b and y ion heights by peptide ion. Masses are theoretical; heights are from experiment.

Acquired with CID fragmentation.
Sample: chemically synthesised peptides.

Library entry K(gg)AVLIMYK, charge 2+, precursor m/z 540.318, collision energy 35
277.654   1% y_4^2
310.176   28% y_2
314.182   37% b_2
320.213   1% b_5^2
334.196   2% y_5^2
383.730   1% y_6^2
385.733   6% b_6^2
413.251   47% b_3
419.249   4% y_7^2
441.217   55% y_3
467.265   5% b_7^2
526.335   31% b_4
554.301   32% y_4
639.419   38% b_5
667.385   71% y_5
766.453   100% y_6
770.459   32% b_6
837.490   87% y_7
933.523   36% b_7

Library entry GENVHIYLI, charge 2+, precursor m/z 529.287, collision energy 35
187.071   3% b_2
245.186   22% y_2
301.114   2% b_3
400.183   3% b_4
407.198   4% b_7^2
408.249   6% y_3
463.740   85% b_8^2
500.777   2% y_8^2
521.333   19% y_4
537.242   6% b_5
650.326   11% b_6
658.392   5% y_5
757.461   2% y_6
813.389   42% b_7
871.504   7% y_7
926.473   100% b_8

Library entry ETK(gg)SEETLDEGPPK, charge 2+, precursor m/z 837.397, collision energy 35
244.166   3% y_2
341.218   35% y_3
398.240   51% y_4
428.724   5% y_8^2
460.204   2% b_7^2
473.235   23% b_3
527.282   74% y_5
560.267   5% b_4
642.309   61% y_6
689.310   8% b_5
722.352   85% y_12^2
755.393   36% y_7
764.344   10% b_13^2
772.876   25% y_13^2
818.353   8% b_6
856.441   62% y_8
919.400   5% b_7
985.484   55% y_9
1032.484   14% b_8
1114.526   39% y_10
1147.511   24% b_9
1201.558   100% y_11
1276.554   12% b_10
1333.575   13% b_11
1430.628   1% b_12
1443.696   2% y_12

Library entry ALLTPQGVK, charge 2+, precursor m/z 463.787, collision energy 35
147.113   2% y_1
185.128   31% b_2
298.213   17% b_3
303.203   2% y_3
371.727   16% y_7^2
399.260   18% b_4
428.269   2% y_8^2
528.314   30% y_5
624.372   2% b_6
629.362   52% y_6
742.446   100% y_7
780.461   6% b_8

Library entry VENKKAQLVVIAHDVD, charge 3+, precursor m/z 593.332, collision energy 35
229.118   24% b_2
233.113   6% y_2
243.103   12% y_4^2
384.698   12% y_7^2
399.727   6% b_7^2
434.232   6% y_8^2
456.269   18% b_8^2
471.256   12% b_4
485.199   29% y_4
505.803   59% b_9^2
555.338   53% b_10^2
556.236   59% y_5
611.880   12% b_11^2
647.398   18% b_12^2
654.370   18% y_12^2
669.320   47% y_6
670.388   24% b_6
715.928   59% b_13^2
718.417   12% y_13^2
768.389   100% y_7
773.441   59% b_14^2
775.438   71% y_14^2
798.447   18% b_7
822.975   71% b_15^2
839.960   12% y_15^2
867.457   24% y_8
911.531   12% b_8
980.541   6% y_9

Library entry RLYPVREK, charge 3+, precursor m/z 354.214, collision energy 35
147.113   13% y_1
266.166   7% y_4^2
270.192   63% b_2
276.155   37% y_2
314.692   61% y_5^2
393.243   22% b_6^2
396.224   6% y_6^2
432.257   32% y_3
433.256   100% b_3
452.766   2% y_7^2
457.764   78% b_7^2
531.325   19% y_4
628.378   29% y_5
629.377   10% b_5

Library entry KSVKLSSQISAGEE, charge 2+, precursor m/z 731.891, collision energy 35
216.134   2% b_2
277.103   3% y_2
315.203   4% b_3
334.124   8% y_3
405.162   9% y_4
429.756   2% b_8^2
443.298   12% b_4
486.298   3% b_9^2
492.194   26% y_5
529.814   2% b_10^2
556.382   24% b_5
565.332   13% b_11^2
593.843   13% b_12^2
605.278   13% y_6
643.414   15% b_6
658.364   100% b_13^2
667.844   15% y_13^2
820.368   5% y_8
858.504   24% b_8
907.400   10% y_9
971.588   76% b_9
1020.484   8% y_10
1058.620   30% b_10
1129.658   19% b_11
1148.579   8% y_11
1186.679   11% b_12
1247.648   5% y_12
1315.722   3% b_13
1334.680   16% y_13

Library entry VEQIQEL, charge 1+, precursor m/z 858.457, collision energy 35
357.177   15% b_3
389.203   10% y_3
470.261   17% b_4
502.287   6% y_4
598.320   31% b_5
630.346   14% y_5
727.362   100% b_6

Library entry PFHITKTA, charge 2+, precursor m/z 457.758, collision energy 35
191.103   20% y_2
245.128   25% b_2
298.663   2% b_5^2
319.198   7% y_3
335.698   81% y_6^2
362.711   26% b_6^2
382.187   32% b_3
409.232   21% y_7^2
413.235   100% b_7^2
420.245   25% y_4
495.271   24% b_4
533.329   36% y_5
596.319   12% b_5
670.388   64% y_6
724.414   45% b_6
817.457   4% y_7
825.462   2% b_7

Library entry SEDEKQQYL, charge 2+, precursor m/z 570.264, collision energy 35
217.082   15% b_2
295.165   33% y_2
332.109   7% b_3
423.224   9% y_3
461.151   18% b_4
462.227   6% y_7^2
504.717   100% b_8^2
526.748   2% y_8^2
551.282   6% y_4
589.246   4% b_5
679.377   13% y_5
717.305   9% b_6
808.420   7% y_6
845.364   58% b_7
923.447   38% y_7
1008.427   14% b_8

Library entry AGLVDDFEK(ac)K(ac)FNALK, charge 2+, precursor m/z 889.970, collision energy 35
260.197   2% y_2
331.234   15% y_3
341.218   14% b_4
445.277   48% y_4
456.245   19% b_5
531.303   1% y_8^2
571.272   12% b_6
592.345   100% y_5
594.301   1% b_10^2
604.837   5% y_9^2
662.351   4% y_10^2
667.835   2% b_11^2
718.341   27% b_7
719.864   5% y_11^2
724.856   7% b_12^2
760.375   49% b_13^2
762.451   88% y_6
769.398   34% y_12^2
816.917   9% b_14^2
825.940   23% y_13^2
847.383   44% b_8
854.451   10% y_14^2
932.556   84% y_7
1017.489   52% b_9
1061.599   65% y_8
1187.594   75% b_10
1208.667   47% y_9
1323.694   55% y_10
1334.663   71% b_11
1438.721   88% y_11
1448.706   35% b_12
1519.743   33% b_13
1537.790   8% y_12
1632.827   55% b_14
1650.874   2% y_13

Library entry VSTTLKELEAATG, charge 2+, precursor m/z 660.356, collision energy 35
248.124   3% y_3
319.161   4% y_4
448.204   13% y_5
466.258   3% y_9^2
501.279   2% b_9^2
502.287   10% b_5
516.782   1% y_10^2
536.798   14% b_10^2
561.288   4% y_6
567.306   7% y_11^2
572.316   43% b_11^2
610.822   5% y_12^2
622.840   100% b_12^2
630.382   7% b_6
690.330   4% y_7
759.425   5% b_7
818.425   11% y_8
872.509   24% b_8
931.509   4% y_9
1001.551   30% b_9
1032.557   2% y_10
1072.589   18% b_10
1133.605   3% y_11
1143.626   41% b_11

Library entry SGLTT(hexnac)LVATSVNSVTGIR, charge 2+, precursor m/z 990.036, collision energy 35
345.224   17% y_3
359.193   2% b_4
446.272   36% y_4
545.341   16% y_5
632.373   30% y_6
658.880   39% y_13^2
746.416   68% y_7
776.404   3% b_6
845.484   60% y_8
861.468   8% y_15^2
875.472   4% b_7
918.010   6% y_16^2
932.516   100% y_9
946.509   13% b_8
1033.564   73% y_10
1047.557   4% b_9
1104.601   95% y_11
1203.669   57% y_12
1316.753   11% y_13
1347.700   6% b_12
1434.732   3% b_13
1533.801   8% b_14
1620.880   2% y_14
1634.848   1% b_15
1804.954   3% b_17

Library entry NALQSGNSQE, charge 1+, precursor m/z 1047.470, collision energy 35
299.171   2% b_3
427.230   5% b_4
477.194   4% y_4
514.262   17% b_5
534.215   9% y_5
571.283   5% b_6
621.247   100% y_6
685.326   30% b_7
749.306   94% y_7
772.358   83% b_8
862.390   98% y_8
900.417   94% b_9
933.427   18% y_9